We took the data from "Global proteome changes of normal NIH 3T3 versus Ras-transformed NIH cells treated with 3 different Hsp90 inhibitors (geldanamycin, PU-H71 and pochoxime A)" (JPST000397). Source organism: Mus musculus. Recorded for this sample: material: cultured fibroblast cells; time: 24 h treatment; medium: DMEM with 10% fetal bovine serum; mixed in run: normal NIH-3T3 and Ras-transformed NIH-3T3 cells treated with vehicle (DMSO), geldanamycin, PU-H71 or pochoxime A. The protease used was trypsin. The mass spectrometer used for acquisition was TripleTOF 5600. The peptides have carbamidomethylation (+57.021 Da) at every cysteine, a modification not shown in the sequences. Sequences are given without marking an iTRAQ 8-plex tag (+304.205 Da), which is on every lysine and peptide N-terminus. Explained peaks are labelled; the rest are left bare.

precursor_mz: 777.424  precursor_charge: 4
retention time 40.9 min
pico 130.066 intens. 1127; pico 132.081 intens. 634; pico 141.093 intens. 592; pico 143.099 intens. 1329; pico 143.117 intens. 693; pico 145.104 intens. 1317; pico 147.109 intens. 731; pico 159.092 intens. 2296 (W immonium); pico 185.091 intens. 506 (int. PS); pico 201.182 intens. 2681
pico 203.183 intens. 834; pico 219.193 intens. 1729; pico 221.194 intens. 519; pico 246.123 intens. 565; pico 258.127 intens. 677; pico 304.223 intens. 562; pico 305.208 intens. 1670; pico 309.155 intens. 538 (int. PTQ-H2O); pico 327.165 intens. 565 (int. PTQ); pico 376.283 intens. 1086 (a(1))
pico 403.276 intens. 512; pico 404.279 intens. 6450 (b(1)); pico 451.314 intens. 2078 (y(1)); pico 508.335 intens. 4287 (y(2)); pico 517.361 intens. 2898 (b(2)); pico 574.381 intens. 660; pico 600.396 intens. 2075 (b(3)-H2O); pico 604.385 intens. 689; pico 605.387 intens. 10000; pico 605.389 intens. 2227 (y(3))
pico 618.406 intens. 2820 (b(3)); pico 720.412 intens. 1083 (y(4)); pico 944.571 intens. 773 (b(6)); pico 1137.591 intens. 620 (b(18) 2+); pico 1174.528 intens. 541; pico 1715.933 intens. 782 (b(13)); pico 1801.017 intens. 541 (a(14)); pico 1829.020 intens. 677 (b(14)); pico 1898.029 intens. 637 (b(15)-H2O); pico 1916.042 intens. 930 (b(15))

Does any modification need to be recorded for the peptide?
No reportable modification.

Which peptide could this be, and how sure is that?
{"VLTPTQVMNRPSSISWDGLDPGK": 0.99}

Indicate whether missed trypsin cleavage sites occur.
There are none.

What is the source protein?
Phosphatidylethanolamine-binding protein 1 (Pebp1, P70296), residues 40 to 62.